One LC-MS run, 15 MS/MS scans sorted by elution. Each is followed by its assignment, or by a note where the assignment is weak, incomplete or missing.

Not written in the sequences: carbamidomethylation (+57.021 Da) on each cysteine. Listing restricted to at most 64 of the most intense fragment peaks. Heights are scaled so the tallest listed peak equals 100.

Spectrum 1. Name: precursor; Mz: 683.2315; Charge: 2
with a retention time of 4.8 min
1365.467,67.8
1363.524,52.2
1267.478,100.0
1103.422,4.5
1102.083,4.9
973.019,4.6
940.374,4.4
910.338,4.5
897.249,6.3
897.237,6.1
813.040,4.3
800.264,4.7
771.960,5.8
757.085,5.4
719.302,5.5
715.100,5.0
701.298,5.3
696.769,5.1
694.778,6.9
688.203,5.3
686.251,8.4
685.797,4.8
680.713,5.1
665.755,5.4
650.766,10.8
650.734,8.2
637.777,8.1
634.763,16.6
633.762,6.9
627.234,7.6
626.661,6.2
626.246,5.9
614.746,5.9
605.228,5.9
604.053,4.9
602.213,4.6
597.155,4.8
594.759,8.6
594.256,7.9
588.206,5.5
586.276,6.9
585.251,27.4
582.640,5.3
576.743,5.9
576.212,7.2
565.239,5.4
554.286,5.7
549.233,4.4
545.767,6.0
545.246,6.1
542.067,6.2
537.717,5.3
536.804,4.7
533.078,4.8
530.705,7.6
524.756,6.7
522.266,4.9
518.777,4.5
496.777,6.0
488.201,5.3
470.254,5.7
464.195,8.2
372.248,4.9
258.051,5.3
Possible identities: not identified
Neutral mass: 1364.448 Da

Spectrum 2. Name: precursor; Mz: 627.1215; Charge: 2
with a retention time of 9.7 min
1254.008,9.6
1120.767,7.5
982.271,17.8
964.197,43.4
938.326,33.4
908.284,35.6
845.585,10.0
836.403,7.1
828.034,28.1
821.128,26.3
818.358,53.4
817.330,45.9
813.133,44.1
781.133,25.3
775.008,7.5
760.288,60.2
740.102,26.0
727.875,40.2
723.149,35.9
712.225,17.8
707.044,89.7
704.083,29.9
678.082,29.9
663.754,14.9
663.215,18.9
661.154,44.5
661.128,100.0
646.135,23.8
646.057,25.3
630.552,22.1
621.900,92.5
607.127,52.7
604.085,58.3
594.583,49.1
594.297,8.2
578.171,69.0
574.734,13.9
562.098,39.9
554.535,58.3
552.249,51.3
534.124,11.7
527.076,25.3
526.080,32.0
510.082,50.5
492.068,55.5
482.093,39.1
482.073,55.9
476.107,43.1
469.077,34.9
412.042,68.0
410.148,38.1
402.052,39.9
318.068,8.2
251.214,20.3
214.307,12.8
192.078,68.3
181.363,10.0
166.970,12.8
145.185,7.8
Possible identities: unknown
Neutral mass: 1252.228 Da

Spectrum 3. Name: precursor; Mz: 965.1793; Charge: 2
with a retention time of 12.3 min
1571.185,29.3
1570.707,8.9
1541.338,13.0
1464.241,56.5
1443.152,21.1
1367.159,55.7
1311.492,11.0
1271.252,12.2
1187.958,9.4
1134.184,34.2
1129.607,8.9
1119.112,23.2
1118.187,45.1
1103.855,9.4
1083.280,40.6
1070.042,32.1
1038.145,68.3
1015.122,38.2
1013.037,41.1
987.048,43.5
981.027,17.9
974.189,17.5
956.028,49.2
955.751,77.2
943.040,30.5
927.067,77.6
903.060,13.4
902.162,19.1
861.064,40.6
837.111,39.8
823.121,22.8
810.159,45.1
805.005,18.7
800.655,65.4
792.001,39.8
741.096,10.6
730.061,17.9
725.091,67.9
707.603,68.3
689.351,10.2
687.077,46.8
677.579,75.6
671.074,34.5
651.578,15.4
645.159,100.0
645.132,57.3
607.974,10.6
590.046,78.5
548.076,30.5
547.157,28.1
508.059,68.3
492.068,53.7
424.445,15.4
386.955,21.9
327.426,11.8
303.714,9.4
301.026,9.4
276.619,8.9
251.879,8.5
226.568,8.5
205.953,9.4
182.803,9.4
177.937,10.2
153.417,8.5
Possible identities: unidentified
Neutral mass: 1928.344 Da

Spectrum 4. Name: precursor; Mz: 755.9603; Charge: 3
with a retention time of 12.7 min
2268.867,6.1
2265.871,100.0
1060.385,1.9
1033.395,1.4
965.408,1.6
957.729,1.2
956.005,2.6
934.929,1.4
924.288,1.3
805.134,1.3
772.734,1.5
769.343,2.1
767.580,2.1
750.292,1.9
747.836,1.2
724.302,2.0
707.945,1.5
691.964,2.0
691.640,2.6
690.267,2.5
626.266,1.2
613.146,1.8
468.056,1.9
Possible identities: no peptide assigned
Neutral mass: 2264.859 Da

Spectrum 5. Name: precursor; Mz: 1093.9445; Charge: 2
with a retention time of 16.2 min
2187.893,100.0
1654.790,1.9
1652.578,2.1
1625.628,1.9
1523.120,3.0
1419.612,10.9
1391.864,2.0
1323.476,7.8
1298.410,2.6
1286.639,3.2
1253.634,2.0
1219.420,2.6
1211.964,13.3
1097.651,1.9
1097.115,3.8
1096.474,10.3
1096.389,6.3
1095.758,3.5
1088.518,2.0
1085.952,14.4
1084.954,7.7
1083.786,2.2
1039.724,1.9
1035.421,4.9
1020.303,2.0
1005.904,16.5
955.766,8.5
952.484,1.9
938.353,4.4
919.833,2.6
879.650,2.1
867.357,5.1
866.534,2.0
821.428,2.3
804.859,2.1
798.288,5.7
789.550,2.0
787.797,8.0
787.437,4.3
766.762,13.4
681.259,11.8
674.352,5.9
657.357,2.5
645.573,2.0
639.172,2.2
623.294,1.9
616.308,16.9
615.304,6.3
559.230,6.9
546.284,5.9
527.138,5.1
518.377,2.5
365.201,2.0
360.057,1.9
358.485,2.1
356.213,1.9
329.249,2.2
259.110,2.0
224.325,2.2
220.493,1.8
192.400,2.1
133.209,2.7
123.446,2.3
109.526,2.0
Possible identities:
- ASCTSSSSSTNY(+79.97)SIQNTPSK (confidence 30%)
- ASCTSSSSSTNYS(+79.97)IQNTPSK (confidence 25%)
- ASCTSSSSS(+79.97)TNYSIQNTPSK (confidence 15%)
- ASCTSSSSST(+79.97)NYSIQNTPSK (confidence 10%)
- other (confidence 20%)
Neutral mass: 2185.874 Da
Matched peaks for the first candidate:
m/z 546.284: y5
m/z 674.352: y6
m/z 681.259: b7
m/z 787.437: y7
m/z 938.353: b10-H2O
m/z 1005.904: y18-H2O++
m/z 1084.954: prec-H2O++
m/z 1419.612: y12

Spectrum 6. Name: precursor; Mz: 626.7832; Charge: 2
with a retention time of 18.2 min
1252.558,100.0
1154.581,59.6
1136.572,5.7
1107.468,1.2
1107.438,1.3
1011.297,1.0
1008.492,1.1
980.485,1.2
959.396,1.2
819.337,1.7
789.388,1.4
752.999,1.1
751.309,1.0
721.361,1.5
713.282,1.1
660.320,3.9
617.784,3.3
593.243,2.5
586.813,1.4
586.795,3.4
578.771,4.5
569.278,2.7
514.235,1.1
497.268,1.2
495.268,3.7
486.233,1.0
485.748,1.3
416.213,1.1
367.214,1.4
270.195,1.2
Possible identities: no peptide assigned
Neutral mass: 1251.552 Da

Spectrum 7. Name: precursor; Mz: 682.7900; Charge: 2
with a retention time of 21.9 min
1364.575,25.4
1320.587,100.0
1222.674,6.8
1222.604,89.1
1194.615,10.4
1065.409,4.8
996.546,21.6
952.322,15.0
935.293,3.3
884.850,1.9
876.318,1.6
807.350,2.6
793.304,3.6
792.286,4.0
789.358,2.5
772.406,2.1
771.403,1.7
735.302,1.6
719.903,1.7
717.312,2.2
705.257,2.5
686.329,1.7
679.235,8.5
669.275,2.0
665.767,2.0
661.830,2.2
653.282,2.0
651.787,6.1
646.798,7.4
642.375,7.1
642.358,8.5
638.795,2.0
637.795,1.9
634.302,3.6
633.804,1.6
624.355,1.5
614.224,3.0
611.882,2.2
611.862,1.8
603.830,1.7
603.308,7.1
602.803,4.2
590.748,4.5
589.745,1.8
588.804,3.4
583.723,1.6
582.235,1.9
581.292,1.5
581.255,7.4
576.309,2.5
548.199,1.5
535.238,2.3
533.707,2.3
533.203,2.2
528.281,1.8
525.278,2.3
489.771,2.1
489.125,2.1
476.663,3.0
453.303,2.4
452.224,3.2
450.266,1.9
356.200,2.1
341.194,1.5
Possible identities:
- GELLCSY(+79.97)SNNK (confidence 65%)
- GELLCSYS(+79.97)NNK (confidence 5%)
- other (confidence 30%)
Neutral mass: 1363.565 Da
Matched peaks for the first candidate:
m/z 476.663: y7++
m/z 533.203: y8++
m/z 533.707: y8++ M+1
m/z 589.745: y9++
m/z 633.804: prec-H3PO4++
m/z 705.257: y5
m/z 792.286: y6
m/z 935.293: y7-NH3
m/z 952.322: y7
m/z 1065.409: y8

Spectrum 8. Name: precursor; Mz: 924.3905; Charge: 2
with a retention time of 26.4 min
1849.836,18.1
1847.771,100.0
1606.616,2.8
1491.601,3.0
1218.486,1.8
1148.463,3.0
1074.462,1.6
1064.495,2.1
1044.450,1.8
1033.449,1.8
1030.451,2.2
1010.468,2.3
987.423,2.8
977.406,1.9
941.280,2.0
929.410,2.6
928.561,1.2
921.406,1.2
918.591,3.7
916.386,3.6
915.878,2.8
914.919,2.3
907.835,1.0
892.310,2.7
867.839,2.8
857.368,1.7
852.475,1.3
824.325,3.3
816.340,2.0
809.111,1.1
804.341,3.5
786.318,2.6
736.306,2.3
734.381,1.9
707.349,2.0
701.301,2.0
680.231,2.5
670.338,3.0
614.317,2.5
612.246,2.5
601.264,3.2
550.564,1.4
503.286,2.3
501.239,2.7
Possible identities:
- DLGAPEEMGSGSYTDYR (confidence 40%)
- other (confidence 60%)
Neutral mass: 1846.766 Da
Matched peaks:
m/z 804.341: y6
m/z 915.878: prec-NH3++
m/z 916.386: prec-NH3++ M+1
m/z 987.423: b10
m/z 1044.450: b11
m/z 1491.601: y13
m/z 1847.771: prec

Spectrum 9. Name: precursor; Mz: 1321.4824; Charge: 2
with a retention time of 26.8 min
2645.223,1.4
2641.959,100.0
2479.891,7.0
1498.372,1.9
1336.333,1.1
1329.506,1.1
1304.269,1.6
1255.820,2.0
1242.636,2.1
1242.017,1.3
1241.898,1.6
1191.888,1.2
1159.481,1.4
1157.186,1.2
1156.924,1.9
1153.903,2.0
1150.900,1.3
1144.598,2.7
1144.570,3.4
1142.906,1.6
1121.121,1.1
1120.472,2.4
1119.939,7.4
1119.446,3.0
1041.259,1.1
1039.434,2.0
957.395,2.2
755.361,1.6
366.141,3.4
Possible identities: no peptide assigned
Neutral mass: 2640.950 Da

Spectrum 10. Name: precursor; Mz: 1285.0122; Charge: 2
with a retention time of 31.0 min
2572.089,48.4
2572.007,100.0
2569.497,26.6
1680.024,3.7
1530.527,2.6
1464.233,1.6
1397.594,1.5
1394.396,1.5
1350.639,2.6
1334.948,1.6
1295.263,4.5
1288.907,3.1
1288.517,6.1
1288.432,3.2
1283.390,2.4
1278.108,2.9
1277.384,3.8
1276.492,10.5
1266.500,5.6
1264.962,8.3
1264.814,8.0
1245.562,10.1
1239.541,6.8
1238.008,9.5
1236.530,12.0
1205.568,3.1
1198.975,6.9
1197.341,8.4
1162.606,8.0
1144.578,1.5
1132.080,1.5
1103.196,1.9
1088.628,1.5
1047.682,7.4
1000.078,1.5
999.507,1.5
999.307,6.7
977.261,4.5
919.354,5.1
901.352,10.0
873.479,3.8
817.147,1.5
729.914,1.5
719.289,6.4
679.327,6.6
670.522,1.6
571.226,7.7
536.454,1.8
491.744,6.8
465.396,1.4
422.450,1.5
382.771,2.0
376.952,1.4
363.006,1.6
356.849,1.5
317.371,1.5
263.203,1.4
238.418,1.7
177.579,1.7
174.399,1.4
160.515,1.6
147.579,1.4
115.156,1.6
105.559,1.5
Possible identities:
- TATCHSSSS(+79.97)PPIDAASAEPY(+79.97)GFR (confidence 30%)
- TATCHSSS(+79.97)SPPIDAASAEPY(+79.97)GFR (confidence 10%)
- TATCHS(+79.97)SSSPPIDAASAEPY(+79.97)GFR (confidence 10%)
- TATCHSS(+79.97)SSPPIDAASAEPY(+79.97)GFR (confidence 10%)
- other (confidence 40%)
Neutral mass: 2568.010 Da
Matched peaks for the first candidate:
m/z 571.226: b5
m/z 719.289: y5
m/z 901.352: b9-H3PO4
m/z 919.354: y7
m/z 999.307: b9
m/z 1198.975: y21++
m/z 1276.492: prec-NH3++
m/z 1288.517: b12-H2O

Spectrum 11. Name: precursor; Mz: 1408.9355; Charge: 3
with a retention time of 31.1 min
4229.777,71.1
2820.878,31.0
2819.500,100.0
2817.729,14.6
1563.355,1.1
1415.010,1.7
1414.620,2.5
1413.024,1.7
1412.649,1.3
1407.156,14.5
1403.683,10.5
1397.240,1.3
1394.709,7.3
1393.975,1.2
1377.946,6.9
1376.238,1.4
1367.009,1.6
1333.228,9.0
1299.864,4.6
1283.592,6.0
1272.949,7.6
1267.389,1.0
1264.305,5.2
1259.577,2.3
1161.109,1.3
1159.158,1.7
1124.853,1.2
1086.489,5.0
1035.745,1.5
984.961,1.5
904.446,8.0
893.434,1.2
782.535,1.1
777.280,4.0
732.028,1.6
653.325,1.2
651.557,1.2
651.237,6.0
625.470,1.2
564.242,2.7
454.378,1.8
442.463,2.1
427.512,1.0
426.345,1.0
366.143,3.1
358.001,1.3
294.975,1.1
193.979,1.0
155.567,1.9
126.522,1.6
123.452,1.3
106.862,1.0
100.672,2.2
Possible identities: no confident match
Neutral mass: 4223.785 Da

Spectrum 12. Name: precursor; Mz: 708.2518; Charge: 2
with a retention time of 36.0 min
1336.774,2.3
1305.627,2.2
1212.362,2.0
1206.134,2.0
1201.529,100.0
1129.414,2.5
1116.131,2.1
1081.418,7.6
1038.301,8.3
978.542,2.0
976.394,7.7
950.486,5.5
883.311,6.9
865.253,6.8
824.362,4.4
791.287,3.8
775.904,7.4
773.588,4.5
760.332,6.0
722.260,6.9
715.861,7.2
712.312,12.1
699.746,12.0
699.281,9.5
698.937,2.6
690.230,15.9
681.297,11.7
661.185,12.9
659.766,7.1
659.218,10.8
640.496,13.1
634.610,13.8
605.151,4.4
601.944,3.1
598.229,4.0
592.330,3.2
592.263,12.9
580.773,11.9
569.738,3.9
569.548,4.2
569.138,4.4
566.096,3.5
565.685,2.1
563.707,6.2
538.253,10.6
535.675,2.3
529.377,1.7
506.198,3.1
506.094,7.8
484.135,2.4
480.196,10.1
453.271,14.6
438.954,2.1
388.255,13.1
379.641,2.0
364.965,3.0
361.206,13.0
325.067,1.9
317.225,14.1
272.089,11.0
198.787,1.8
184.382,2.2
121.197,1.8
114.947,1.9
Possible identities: unidentified
Neutral mass: 1414.489 Da

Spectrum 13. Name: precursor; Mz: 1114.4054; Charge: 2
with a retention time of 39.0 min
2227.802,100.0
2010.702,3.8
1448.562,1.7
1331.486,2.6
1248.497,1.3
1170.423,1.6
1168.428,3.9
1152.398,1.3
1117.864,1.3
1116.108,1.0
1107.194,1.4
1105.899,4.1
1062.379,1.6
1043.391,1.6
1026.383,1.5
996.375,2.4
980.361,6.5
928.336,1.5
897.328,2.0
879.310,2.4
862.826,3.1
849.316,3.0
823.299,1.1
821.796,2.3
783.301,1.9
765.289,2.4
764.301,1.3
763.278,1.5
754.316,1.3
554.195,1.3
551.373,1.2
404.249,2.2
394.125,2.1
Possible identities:
- SMGYDDLDYGMMSDY(+79.97)GTAR (confidence 75%)
- SMGYDDLDYGMMS(+79.97)DYGTAR (confidence 10%)
- SMGYDDLDYGMMSDYGT(+79.97)AR (confidence 5%)
Neutral mass: 2226.796 Da
Matched peaks for the first candidate:
m/z 554.195: b5
m/z 764.301: b7-H2O
m/z 849.316: y7
m/z 897.328: b8
m/z 980.361: y8
m/z 996.375: y17-H2O++
m/z 1062.379: y18-NH3++
m/z 1105.899: prec-NH3++
m/z 1168.428: y10
m/z 1331.486: y11
m/z 2227.802: prec

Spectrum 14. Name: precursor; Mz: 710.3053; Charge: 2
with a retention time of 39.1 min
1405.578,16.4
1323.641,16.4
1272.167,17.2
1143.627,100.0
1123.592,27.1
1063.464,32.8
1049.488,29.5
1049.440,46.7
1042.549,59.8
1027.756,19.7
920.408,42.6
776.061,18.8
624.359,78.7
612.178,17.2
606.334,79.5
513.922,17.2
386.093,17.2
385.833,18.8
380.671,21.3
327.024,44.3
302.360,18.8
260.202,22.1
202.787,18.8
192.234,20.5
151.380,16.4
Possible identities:
- QNQEFS(+79.97)FGNLR (confidence 55%)
- other (confidence 45%)
Neutral mass: 1418.596 Da
Matched peaks:
m/z 606.334: y5
m/z 920.408: y7
m/z 1049.440: y8

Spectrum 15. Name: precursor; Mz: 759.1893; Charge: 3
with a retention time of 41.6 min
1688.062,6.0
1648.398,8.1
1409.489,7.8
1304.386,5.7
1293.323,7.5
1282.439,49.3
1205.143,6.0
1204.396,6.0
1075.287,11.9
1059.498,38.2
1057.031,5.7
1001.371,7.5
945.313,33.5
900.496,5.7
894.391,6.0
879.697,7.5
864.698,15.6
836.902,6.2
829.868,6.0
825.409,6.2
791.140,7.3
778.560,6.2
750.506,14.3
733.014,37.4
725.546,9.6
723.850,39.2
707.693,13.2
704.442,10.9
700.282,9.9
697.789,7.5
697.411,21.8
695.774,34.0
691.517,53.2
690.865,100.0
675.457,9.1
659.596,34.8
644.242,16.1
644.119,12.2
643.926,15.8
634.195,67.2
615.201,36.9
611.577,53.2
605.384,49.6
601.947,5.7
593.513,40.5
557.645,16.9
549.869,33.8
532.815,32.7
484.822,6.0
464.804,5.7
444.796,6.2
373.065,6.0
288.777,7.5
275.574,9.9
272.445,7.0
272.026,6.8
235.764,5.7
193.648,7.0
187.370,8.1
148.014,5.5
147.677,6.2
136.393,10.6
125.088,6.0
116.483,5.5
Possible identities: unassigned
Neutral mass: 2274.546 Da

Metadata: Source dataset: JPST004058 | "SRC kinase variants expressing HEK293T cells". Material from Homo sapiens was analysed. Sample details: strain: HEK293T; material: cell lysate; extract: TiO2 phosphopeptide enrichment. Protein digestion was performed with trypsin.